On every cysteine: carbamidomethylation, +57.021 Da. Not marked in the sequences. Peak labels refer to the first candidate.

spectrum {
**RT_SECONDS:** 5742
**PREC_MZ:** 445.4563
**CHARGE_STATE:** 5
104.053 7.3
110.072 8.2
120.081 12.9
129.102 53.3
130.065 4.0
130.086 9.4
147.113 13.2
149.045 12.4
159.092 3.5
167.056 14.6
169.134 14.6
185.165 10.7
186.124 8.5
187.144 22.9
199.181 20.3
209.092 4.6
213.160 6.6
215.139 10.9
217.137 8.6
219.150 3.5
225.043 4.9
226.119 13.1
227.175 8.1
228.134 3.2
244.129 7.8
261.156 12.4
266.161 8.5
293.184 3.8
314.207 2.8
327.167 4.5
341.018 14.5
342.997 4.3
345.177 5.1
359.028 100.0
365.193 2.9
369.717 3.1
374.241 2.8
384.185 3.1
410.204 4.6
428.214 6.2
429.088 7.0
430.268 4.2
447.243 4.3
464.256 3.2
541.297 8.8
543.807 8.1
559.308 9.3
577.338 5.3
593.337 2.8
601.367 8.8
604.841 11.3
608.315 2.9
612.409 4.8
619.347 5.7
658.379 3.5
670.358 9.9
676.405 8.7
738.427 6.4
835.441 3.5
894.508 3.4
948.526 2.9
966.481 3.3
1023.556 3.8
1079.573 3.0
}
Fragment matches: 104.053 = immonium M, 110.072 = immonium H, 129.102 = y1-H2O, 130.086 = y1-NH3, 147.113 = y1, 228.134 = int. GGL, 244.129 = y2-NH3, 261.156 = y2, 314.207 = int. TLV, 327.167 = b3-H2O, 345.177 = b3, 365.193 = int. HGGL, 369.717 = y7 2+, 374.241 = y3, 428.214 = b4-H2O, 447.243 = y13 3+, 541.297 = b5-H2O, 559.308 = b5, 601.367 = y6, 604.841 = y12 2+, 658.379 = b6, 670.358 = y13 2+, 738.427 = y7, 894.508 = y9, 1023.556 = y10
Assignment: TDKTLVLLMGKEGVHGGLINK
ID confidence: firm
Mods: none | Molecular formula: C98H171N27O29S | Monoisotopic mass: 2222.2457 Da | Protein: Profilin-1 (PFN1, P07737) | Measured neutral mass: 2222.245 Da | Order taken from the database: T1-K3, T4-L5, G10-K11, G13-V14, G16-L18

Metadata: Taxon: Homo sapiens. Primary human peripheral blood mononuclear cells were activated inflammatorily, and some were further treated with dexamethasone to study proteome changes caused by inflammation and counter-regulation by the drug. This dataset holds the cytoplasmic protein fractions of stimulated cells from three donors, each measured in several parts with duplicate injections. Conditions of this sample: material: peripheral blood mononuclear cells; treatment: inflammatory stimulation; extract: cytoplasmic protein fraction; method: Q Exactive, shotgun LC-MS/MS. Digestion: trypsin. The experiment used HCD for fragmentation.